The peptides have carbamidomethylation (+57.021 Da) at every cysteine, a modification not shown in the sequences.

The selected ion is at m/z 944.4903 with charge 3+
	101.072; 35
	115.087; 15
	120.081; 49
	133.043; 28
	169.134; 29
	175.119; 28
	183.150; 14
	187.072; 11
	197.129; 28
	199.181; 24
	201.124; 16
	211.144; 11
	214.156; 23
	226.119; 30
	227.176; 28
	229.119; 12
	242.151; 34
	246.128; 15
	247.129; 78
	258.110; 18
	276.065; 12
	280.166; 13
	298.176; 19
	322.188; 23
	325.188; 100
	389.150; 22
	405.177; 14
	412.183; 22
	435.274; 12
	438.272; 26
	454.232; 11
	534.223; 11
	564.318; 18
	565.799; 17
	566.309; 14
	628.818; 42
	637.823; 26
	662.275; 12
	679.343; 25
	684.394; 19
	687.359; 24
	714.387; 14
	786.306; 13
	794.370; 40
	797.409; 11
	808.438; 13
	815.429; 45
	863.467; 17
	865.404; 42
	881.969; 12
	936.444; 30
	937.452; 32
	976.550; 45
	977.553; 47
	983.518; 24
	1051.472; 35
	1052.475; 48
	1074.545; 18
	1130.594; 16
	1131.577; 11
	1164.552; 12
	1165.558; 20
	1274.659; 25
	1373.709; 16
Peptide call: EVVRTETPAFSGVLQFEQEPVQILD
Reliability: 90%
PTMs: none | Formula: C127H199N31O42 | Error: +3.6 ppm | Intensity explained: 39% | Bond coverage: 9 of 24 | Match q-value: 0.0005 | Cleavage: one end was not made by the enzyme | Order not shown by the fragments: E1-V2, V3-E6, P8-A9, S11-G12, L14-E19, P20-I23, L24-D25
Identified fragments: 247.13 [y(2)] | 684.39 [y(6)] | 229.12 [b(2)] | 714.39 [b(6)] | 815.43 [b(7)] | 983.52 [b(9)] | 1130.59 [b(10)] | 565.80 [b(10)^2] | 637.82 [b(12)^2] | 1373.71 [b(13)] | 687.36 [b(13)^2] | 1074.55 [b(19)^2] | 797.41 [b(7)-H2O] | 628.82 [b(12)-H2O^2] | 201.12 [a(2)] | 325.19 [internal PVQ] | 405.18 [internal QFE] | 438.27 [internal PVQI] | 454.23 [internal QEPV] | 534.22 [internal FEQE] | 101.07 [Imm-Q] | 120.08 [Imm-F]

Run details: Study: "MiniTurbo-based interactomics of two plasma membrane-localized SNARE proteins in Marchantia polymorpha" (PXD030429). The sample material stems from Marchantia polymorpha. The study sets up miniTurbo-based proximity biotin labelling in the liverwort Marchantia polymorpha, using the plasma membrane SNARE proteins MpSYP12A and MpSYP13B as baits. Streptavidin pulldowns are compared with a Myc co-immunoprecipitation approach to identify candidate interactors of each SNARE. The digestion used trypsin. MS2 spectra: HCD, acquired on Q Exactive.